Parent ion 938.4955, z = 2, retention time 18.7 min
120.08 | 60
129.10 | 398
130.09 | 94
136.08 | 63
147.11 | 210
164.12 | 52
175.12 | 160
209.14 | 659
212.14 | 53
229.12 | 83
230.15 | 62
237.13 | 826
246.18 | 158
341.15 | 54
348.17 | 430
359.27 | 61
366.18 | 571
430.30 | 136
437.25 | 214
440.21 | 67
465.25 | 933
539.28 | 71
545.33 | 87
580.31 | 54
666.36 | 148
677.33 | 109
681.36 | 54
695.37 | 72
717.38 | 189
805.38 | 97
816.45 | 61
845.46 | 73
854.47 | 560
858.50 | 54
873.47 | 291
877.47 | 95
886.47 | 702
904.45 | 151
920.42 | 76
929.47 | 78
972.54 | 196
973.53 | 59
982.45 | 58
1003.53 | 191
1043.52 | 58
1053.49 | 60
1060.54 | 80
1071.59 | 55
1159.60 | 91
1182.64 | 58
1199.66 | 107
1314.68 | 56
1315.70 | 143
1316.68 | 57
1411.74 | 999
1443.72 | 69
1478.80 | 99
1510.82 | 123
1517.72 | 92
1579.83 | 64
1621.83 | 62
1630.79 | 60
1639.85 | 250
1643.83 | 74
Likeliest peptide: HVEVPDQVVGVGDDALVK
Match probability: 0.99
Lower-ranked matches: none in contention
Monoisotopic mass: 1874.9738 Da
Error: +1.4 ppm
Intensity explained: 73%
Cleavages seen: 15 of 17
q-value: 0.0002
Stretches of unproven order: H1-V2, G12-D13
Peaks accounted for: 129.10 -> y1-H2O; 130.09 -> y1-NH3; 147.11 -> y1; 209.14 -> a2; 229.12 -> VE internal; 237.13 -> b2; 246.18 -> y2; 341.15 -> PDQ internal; 348.17 -> b3-H2O; 359.27 -> y3; 366.18 -> b3; 430.30 -> y4; 437.25 -> a4; 440.21 -> VPDQ internal; 465.25 -> b4; 539.28 -> PDQVV internal; 545.33 -> y5; 580.31 -> b11 2+; 677.33 -> b6; 717.38 -> y7; 805.38 -> b7; 816.45 -> y8; 873.47 -> y9; 904.45 -> b8; 972.54 -> y10; 1003.53 -> b9; 1043.52 -> b10-NH3; 1060.54 -> b10; 1071.59 -> y11; 1159.60 -> b11; 1182.64 -> y12-NH3; 1199.66 -> y12; 1314.68 -> y13; 1411.74 -> y14; 1510.82 -> y15; 1517.72 -> b15; 1621.83 -> y16-H2O; 1639.85 -> y16

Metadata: Digestion was done with trypsin. Measured on Q Exactive HF (HCD).